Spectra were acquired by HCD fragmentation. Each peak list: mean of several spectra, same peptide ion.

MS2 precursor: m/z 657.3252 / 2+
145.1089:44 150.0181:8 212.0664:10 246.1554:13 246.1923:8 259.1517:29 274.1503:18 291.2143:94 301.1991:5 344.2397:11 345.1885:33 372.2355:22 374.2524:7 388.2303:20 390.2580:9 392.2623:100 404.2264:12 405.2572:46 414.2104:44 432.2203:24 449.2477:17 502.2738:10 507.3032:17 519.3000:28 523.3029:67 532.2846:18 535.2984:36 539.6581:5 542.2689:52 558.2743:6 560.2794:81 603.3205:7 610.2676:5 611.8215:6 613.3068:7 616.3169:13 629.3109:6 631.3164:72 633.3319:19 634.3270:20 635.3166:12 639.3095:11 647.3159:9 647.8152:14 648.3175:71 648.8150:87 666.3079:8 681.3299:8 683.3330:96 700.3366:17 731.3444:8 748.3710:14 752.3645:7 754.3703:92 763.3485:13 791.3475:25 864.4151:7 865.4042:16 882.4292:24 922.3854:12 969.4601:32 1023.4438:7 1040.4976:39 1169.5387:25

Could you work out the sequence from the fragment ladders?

The neutral mass calculated from the precursor m/z 657.3252 and charge 2+ is 1312.636 Da.

y ladder (C-terminus first), start = water + proton (19.018):
y1 291.2143: +272.1965 = K(+144.10)
y2 392.2623: +101.0480 = T
y3 523.3029: +131.0406 = M
y? 683.3330: +160.0301 = a gap consistent with C + G
y? 754.3703: +71.0373 = A
y? 882.4292: +128.0589 = Q
y? 969.4601: +87.0309 = S
y? 1040.4976: +71.0375 = A
What is left from the last y ion to MH+: 273.15 = E with the terminal +144.10

With a proton (1.007) as the starting point, the b ladder from the N-terminus reads:
b1 274.1503: +273.1430 = E with the terminal +144.10
b2 345.1885: +71.0382 = A
b3 432.2203: +87.0318 = S
b4 560.2794: +128.0591 = Q
b5 631.3164: +71.0370 = A
b? 791.3475: +160.0311 = a gap consistent with C + G
b? 922.3854: +131.0379 = M
b? 1023.4438: +101.0584 = T
From the last b ion to the whole peptide (MH+ - H2O): 272.19 = K(+144.10)

Putting the steps together: (+144.10)-EASQA[160.0311 Da]MTK(+144.10). This is not a full sequence.

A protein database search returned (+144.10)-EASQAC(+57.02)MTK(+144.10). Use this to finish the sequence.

160.0311: C(+57.02), 160.031 by calculation
The whole peptide comes to 1312.636 Da, against 1312.636 measured.

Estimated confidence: 99%
Peak identities:
145.1089 → whole tag
246.1554 → a1
274.1503 → b1
291.2143 → y1
345.1885 → b2
374.2524 → y2-H2O
392.2623 → y2
404.2264 → a3
414.2104 → b3-H2O
432.2203 → b3
523.3029 → y3
532.2846 → a4
542.2689 → b4-H2O
560.2794 → b4
603.3205 → a5
613.3068 → b5-H2O
631.3164 → b5
648.3175 → precursor-H2O++
648.8150 → precursor-NH3++
666.3079 → y4-NH3
683.3330 → y4
754.3703 → y5
763.3485 → a6
791.3475 → b6
864.4151 → y6-H2O
865.4042 → y6-NH3
882.4292 → y6
922.3854 → b7
969.4601 → y7
1023.4438 → b8
1040.4976 → y8